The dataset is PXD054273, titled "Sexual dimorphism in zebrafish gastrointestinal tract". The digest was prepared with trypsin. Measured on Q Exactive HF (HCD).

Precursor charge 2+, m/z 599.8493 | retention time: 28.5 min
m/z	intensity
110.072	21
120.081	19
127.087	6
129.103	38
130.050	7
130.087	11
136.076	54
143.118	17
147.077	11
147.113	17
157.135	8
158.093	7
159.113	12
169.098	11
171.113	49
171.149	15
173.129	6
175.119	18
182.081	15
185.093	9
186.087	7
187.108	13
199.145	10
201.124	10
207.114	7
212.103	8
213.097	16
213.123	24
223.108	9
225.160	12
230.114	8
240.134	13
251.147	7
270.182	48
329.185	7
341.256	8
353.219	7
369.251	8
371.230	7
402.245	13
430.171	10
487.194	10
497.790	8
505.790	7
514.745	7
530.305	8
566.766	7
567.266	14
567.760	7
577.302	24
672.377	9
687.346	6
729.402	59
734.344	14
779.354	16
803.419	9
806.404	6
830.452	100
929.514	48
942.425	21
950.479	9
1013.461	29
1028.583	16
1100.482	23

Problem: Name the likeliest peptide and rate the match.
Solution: VAVVTGAAQGLGR (high, 99%)

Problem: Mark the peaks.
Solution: 143.118 [a2]; 158.093 [y1-NH3]; 171.113 [b2]; 175.119 [y1]; 212.103 [internal TGA-H2O]; 230.114 [internal TGA]; 270.182 [b3]; 329.185 [internal VTGA]; 341.256 [a4]; 369.251 [b4]; 371.230 [internal AVVT]; 402.245 [y4]; 505.790 [y11-H2O++]; 530.305 [y5]; 672.377 [y7]; 729.402 [y8]; 830.452 [y9]; 929.514 [y10]; 1028.583 [y11]

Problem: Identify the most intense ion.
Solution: That's y9 at m/z 830.452, in other words the last 9 residues (TGAAQGLGR), charge 1+.

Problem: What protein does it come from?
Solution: 15-hydroxyprostaglandin dehydrogenase [NAD(+)] (zgc:56585, Q7ZTX3), residues 7 to 19; number of other genes with the same peptide: 1.

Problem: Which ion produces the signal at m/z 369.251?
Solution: m/z 369.251: b4, the first 4 residues (VAVV), charge 1+.

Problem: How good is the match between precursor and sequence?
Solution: Error +0.9 ppm vs. calculated m/z 599.8488.